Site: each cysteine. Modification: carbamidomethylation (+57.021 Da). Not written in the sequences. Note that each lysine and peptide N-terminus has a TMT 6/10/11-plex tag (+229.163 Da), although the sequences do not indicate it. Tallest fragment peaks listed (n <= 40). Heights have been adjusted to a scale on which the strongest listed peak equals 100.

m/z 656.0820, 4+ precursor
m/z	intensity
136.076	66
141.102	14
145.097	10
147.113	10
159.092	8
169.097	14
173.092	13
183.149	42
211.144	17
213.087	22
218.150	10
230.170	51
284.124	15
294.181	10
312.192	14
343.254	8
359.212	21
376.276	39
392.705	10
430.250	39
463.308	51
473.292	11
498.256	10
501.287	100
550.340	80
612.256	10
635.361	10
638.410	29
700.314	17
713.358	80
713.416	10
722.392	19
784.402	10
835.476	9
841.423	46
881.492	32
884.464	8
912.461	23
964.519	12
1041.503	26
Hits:
- EAAPDAGAEPITADSDPAYSSK 99%
Molecular formula: C107[13C]8H179N25[15N]2O42
Theoretical neutral mass: 2620.2910 Da
Backbone bonds with an ion: 11 of 21
Protein match: Cell cycle and apoptosis regulator protein 2 (CCAR2, Q8N163)
Location: 288-309
Taxon: Homo sapiens
Ions assigned: 136.076 Imm-Y, 141.102 internal AP-CO, 145.097 internal TA-CO, 169.097 internal AP, 173.092 internal TA, 183.149 internal PI-CO, 211.144 internal PI, 213.087 internal PD, 230.170 whole tag, 284.124 internal APD, 294.181 internal PIT-H2O, 312.192 internal PIT, 359.212 b1, 376.276 y1, 430.250 b2, 463.308 y2, 473.292 a3, 498.256 internal PITAD, 501.287 b3, 550.340 y3, 784.402 b6, 841.423 b7, 881.492 y6, 884.464 a8, 912.461 b8, 1041.503 b9

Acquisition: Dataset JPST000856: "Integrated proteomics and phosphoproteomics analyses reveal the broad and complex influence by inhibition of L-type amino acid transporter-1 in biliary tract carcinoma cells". Organism: Homo sapiens. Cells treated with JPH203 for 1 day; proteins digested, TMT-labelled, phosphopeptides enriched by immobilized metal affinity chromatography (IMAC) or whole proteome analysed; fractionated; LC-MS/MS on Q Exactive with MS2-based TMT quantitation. Sample details: strain: KKU-100; material: biliary tract cancer cells; extract: whole proteome. Digestion enzyme: trypsin. What were the spectra measured on? Q Exactive.